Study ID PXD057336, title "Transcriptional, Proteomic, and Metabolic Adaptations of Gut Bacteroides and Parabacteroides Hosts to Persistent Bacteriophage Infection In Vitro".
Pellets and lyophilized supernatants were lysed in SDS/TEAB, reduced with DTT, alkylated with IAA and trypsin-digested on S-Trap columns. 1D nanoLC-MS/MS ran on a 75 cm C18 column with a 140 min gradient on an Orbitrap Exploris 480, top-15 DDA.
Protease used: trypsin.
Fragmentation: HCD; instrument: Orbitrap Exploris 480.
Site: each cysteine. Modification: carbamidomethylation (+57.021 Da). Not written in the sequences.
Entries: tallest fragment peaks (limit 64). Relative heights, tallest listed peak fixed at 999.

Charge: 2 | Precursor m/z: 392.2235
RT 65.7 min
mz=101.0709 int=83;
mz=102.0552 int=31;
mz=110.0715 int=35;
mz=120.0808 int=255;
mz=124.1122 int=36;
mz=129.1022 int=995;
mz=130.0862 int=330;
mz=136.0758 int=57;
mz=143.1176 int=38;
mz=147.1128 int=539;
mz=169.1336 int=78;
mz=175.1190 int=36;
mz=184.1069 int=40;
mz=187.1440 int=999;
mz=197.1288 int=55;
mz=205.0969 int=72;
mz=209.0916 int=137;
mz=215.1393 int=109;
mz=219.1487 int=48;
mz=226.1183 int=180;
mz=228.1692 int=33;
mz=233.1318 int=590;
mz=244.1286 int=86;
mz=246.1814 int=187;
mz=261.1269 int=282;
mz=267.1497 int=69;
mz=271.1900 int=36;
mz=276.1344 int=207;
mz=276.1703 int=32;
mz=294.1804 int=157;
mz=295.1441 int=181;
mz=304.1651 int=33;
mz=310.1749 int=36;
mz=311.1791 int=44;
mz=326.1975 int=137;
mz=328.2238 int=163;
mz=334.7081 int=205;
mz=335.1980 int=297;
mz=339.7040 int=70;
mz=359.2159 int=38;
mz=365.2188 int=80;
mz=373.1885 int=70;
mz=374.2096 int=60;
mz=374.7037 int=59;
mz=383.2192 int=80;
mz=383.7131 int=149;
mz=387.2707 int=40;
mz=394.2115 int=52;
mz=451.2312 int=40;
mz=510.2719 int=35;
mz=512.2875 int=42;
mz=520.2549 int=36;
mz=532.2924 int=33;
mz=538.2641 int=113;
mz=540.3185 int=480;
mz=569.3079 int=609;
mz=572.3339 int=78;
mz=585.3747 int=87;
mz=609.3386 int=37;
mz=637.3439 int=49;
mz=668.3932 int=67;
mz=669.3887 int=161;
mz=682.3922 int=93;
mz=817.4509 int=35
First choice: TLGFAFK
Probability correct: 0.99
Calculated monoisotopic mass: 782.4327 Da; Backbone bonds with an ion: 6 of 6; Neutral mass: 782.432 Da; Order taken from the database: none
Peak assignments: [(120.0808, "Imm-F"), (129.1022, "y1-H2O+"), (130.0862, "y1-NH3+"), (147.1128, "y1+"), (187.1440, "a2+"), (197.1288, "b2-H2O+"), (215.1393, "b2+"), (276.1344, "int(GFA)"), (276.1703, "y2-H2O+"), (294.1804, "y2+"), (365.2188, "y3+"), (383.2192, "p-H2O++"), (383.7131, "p-NH3++"), (512.2875, "y4+"), (569.3079, "y5+"), (682.3922, "y6+")]